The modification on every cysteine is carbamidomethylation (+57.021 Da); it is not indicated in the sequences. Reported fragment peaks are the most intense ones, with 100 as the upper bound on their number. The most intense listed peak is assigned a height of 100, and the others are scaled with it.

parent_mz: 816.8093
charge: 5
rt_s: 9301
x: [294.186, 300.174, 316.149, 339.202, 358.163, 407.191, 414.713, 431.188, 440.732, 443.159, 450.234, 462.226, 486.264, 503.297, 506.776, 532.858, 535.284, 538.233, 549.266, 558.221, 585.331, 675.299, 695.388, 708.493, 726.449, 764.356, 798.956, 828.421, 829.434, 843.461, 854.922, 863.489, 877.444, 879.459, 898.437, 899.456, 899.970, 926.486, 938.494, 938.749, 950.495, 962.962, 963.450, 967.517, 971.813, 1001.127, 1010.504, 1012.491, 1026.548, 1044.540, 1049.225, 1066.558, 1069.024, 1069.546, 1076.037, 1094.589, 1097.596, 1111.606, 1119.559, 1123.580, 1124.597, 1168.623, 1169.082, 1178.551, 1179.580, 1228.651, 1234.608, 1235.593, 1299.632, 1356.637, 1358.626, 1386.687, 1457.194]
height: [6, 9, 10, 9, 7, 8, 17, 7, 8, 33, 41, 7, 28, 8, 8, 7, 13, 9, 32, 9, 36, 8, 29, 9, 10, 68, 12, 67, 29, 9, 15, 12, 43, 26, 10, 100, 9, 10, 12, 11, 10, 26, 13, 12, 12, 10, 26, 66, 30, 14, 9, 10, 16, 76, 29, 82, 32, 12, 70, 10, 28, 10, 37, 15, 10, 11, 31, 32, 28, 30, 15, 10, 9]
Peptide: RLSEVQDALGVSLDEMVTIVESTLHSEAYTKEELCK
Estimated probability: 90%
Monoisotopic mass: 4079.0079 Da
Precursor error: +0.5 ppm
Explained intensity: 48%
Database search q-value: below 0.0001
From protein: N-acetylgalactosamine kinase (NEMVEDRAFT_v1g197607, A7RIH5)
Residues: 260-295
Species: Nematostella vectensis
Order not shown by the fragments: R1-E4, Q6-D7, S12-L13, D14-E15, T23-E32, E33-K36
Peak identities:
internal SEV	316.149
internal LDE	358.163
b7++	414.713
b8++	450.234
b4	486.264
b9++	506.776
b10++	535.284
y4	549.266
b5	585.331
b6-H2O	695.388
b7	828.421
y14++	854.922
y15++	898.437
b8	899.456
y16++	962.962
y17++	1012.491
y18++	1069.024
b10	1069.546
y19++	1119.559
b11	1168.623
y20++	1169.082
y21++	1234.608
y23++	1356.637

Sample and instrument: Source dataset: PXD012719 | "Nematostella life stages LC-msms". Sample origin: Nematostella vectensis. Proteins were subjected to digestion with trypsin. For these measurements the instrument was Q Exactive and fragmentation was done by HCD.